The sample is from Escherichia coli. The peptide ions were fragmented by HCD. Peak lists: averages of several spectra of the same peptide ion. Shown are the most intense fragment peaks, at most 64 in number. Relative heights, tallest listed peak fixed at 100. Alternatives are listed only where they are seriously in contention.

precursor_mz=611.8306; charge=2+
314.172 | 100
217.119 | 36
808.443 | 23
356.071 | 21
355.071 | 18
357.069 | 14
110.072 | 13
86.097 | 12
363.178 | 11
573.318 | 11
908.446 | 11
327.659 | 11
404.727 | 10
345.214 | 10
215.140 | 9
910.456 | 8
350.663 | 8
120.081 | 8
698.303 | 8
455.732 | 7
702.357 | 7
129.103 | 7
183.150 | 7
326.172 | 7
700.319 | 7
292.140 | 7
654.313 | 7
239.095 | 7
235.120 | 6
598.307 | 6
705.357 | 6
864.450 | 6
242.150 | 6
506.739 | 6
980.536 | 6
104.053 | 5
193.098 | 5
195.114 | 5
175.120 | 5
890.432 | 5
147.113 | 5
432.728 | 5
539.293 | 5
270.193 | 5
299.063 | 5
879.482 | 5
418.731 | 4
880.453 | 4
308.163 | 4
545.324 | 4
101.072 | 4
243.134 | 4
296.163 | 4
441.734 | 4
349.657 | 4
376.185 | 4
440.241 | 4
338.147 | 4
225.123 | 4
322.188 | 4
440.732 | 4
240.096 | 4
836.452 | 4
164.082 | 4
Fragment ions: 175.120 (y1 +R), 440.241 (y3 +HQ), 598.307 (y5 +SA), 808.443 (y7 +PI), 404.727 (y7^2+), 879.482 (y8 +A), 980.536 (y9 +T), 243.134 (b2 +EL), 225.123 (b2-H2O), 326.172 (b3-H2O), 215.140 (a2), 86.097 (imm. L/I), 101.072 (imm. Q), 110.072 (imm. H)
Sequence: ELTAPISAHQR (almost certain, 99%)
Molecular formula: C52H87N17O17
Calculated mass: 1221.6466 Da
Protein: D-alanyl-D-alanine carboxypeptidase DacD (dacD, P33013)
Order not shown by the fragments: E1-L2, P5-I6, S7-A8, H9-Q10